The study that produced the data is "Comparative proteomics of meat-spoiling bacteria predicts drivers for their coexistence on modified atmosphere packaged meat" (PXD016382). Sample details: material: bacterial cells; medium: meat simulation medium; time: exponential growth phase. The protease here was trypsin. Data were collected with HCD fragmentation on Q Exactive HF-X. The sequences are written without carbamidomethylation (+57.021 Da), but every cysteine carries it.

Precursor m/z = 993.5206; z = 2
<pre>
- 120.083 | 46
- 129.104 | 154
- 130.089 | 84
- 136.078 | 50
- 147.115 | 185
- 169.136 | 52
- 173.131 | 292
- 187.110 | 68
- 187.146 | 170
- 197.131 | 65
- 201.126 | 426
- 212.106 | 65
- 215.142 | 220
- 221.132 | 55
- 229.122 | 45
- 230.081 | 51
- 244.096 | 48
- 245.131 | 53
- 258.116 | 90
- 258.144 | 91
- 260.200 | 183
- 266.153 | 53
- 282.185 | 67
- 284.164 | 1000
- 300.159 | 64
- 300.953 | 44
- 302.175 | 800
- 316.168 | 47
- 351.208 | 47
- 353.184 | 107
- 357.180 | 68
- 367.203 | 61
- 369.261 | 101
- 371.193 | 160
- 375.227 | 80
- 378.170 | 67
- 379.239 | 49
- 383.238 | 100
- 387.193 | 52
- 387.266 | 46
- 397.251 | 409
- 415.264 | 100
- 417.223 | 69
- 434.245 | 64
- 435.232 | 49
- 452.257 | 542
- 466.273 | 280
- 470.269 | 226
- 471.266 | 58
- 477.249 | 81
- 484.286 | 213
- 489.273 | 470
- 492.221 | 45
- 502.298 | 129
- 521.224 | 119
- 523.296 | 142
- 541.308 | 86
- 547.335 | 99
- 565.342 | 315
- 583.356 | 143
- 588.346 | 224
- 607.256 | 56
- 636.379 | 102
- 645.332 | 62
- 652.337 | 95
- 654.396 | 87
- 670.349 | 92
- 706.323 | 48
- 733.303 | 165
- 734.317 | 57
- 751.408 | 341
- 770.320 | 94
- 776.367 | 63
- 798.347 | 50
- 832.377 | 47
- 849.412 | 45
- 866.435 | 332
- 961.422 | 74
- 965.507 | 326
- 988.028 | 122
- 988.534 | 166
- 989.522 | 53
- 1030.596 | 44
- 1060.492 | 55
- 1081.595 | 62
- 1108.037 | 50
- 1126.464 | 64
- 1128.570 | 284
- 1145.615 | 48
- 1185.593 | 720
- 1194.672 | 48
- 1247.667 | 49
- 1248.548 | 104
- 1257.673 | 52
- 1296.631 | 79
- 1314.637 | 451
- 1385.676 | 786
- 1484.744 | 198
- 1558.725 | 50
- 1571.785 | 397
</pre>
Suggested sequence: SLTISVAEGYVDYVNDIK (confident)
Formula: C89H140N20O31
Error: +13.7 ppm
Explained intensity: 65%
Bonds covered: 16 of 17
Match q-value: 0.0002
Species: Carnobacterium maltaromaticum
Precursor neutral mass: 1985.027 Da
Peak labels: 129.10 = y1-18; 130.09 = y1-17; 136.08 = immonium Y; 147.12 = y1; 173.13 = a2; 187.11 = internal SV; 187.15 = internal LT-28; 197.13 = internal LT-18; 201.13 = b2; 215.14 = internal LT; 229.12 = internal DI; 230.08 = internal ND; 260.20 = y2; 284.16 = b3-18; 300.16 = internal VAE; 302.18 = b3; 357.18 = internal VAEG; 375.23 = y3; 378.17 = internal YVD; 387.19 = internal SVAE; 387.27 = a4; 397.25 = b4-18; 415.26 = b4; 471.27 = y4-18; 484.29 = b5-18; 489.27 = y4; 502.30 = b5; 583.36 = b6-18; 588.35 = y5; 654.40 = b7-18; 751.41 = y6; 849.41 = y7-17; 866.44 = y7; 965.51 = y8; 1128.57 = y9; 1185.59 = y10; 1296.63 = y11-18; 1314.64 = y11; 1385.68 = y12; 1484.74 = y13; 1571.79 = y14